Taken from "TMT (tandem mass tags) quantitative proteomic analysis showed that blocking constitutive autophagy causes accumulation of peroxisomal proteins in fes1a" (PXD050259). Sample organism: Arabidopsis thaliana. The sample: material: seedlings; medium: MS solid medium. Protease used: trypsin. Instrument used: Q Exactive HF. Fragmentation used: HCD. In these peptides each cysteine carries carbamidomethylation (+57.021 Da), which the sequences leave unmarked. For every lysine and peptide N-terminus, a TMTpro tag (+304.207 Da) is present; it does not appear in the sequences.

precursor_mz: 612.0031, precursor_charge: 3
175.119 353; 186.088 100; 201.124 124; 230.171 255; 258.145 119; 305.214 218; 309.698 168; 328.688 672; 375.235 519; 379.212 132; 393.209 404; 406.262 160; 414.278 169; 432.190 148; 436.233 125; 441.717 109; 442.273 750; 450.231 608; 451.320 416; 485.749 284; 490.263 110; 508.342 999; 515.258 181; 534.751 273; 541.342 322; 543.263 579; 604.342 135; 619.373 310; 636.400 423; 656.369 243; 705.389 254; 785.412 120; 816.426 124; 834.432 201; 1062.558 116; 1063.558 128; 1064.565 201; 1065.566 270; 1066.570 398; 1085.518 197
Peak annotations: 186.088 is internal NA; 305.214 is cleaved tag; 328.688 is b3 2+; 393.209 is b4 2+; 414.278 is a1; 441.717 is b5-NH3 2+; 442.273 is b1; 450.231 is b5 2+; 451.320 is y1; 485.749 is b6 2+; 508.342 is y2; 534.751 is b7-NH3 2+; 541.342 is b2; 543.263 is b7 2+; 619.373 is y3-NH3; 636.400 is y3; 656.369 is b3; 785.412 is b4; 1085.518 is b7
Sequences that fit:
1. HVDENADIQGK: almost certain, 99%
Calculated monoisotopic mass: 1832.9878 Da; Intensity explained: 63%; Measured neutral mass: 1832.987 Da; Order not shown by the fragments: none